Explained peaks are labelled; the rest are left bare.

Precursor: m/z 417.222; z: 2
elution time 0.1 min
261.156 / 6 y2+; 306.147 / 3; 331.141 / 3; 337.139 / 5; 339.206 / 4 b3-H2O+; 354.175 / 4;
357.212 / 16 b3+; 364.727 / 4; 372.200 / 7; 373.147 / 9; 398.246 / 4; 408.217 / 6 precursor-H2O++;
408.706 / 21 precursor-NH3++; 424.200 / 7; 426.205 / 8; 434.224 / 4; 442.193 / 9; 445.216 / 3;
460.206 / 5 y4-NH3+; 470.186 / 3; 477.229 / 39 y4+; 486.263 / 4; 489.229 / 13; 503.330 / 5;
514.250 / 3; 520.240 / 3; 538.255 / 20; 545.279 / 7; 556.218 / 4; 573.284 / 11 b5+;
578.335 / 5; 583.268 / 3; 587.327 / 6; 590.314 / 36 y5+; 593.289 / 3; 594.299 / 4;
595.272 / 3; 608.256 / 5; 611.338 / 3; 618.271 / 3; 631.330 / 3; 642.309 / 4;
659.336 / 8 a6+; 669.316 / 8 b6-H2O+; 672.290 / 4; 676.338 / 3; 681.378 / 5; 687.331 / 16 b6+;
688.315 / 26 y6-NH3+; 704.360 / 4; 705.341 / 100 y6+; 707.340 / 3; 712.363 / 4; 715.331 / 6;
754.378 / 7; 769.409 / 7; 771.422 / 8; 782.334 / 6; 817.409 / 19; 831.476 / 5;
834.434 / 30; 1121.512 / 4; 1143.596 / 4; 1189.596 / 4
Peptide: KDISENK
How sure: high, 95%
Alternatives: none
PTMs: none; Calculated mass: 832.4290 Da; Matched intensity: 50%; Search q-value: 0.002; From protein: Heat shock cognate 71 kDa protein (Hspa8, P63017); Location: 251-257; Organism: Mus musculus; Measured neutral mass: 832.429 Da; Residues the ladder does not order: S4-E5

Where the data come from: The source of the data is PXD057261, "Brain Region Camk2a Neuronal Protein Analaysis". Sample source (organism): Mus musculus. The sample was digested using trypsin. Acquisition was done on timsTOF Pro.